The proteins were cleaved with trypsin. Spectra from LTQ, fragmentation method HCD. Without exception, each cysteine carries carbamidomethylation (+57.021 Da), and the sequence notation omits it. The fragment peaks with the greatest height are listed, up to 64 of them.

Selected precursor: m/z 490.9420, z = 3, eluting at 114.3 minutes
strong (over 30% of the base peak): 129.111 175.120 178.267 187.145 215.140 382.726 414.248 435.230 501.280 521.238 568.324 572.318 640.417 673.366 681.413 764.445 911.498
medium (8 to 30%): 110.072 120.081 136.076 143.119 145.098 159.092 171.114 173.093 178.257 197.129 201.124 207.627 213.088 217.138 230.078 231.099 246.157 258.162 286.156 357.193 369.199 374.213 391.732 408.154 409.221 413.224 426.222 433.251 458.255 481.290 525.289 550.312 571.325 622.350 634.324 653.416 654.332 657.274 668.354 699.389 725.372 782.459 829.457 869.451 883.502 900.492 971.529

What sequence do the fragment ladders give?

In neutral form, the 3+ precursor at m/z 490.9420 has a mass of 1469.804 Da.

Stepping through the y ions from the C-terminus, beginning from water plus a proton (19.018):
y1 175.120: +156.102 = R
y2 246.157: +71.037 = A
y4 414.248: +168.091 = a mass that would fit A + P
y5 501.280: +87.032 = S
y6 572.318: +71.038 = A
y7 673.366: +101.048 = T
y(n) 829.457: +156.091 = a mass that would fit R, or G + V
y(n) 900.492: +71.035 = A
y(n) 971.529: +71.037 = A
Taking the last y ion from MH+ leaves 499.28 = residues left unassigned

b series, reading in from the N-terminus, initial value a proton (1.007):
b2 215.140: +214.133 = a mass that would fit L/I + T
b(n) 571.325: +356.185 = residues left unassigned
b(n) 699.389: +128.064 = a mass that would fit Q, or A + G

Joining the ladders at b 215.140 and y 971.529: 285.15 = a mass that would fit E + R, or V + W
Joining the ladders at b 699.389 and y 829.457: 57.03 = G
Joining the ladders at b 699.389 and y 673.366: 99.06 = V

Sequence with mass gaps: <214.133><285.15>AAGVTAS<168.091>AR.

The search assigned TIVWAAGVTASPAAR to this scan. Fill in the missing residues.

TI weighs 214.132, for the gap of 214.133.
VW weighs 285.148, for the gap of 285.15.
PA weighs 168.090, for the gap of 168.091.
The whole peptide comes to 1469.799 Da, against 1469.804 measured.

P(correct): 0.99
Annotated peaks:
159.09: immonium W
175.12: y1
187.15: a2
197.13: b2-H2O
207.63: y4++
215.14: b2
246.16: y2
357.19: internal VWA
414.25: y4
501.28: y5
571.33: b5
572.32: y6
673.37: y7
699.39: b7
829.46: y9
900.49: y10
971.53: y11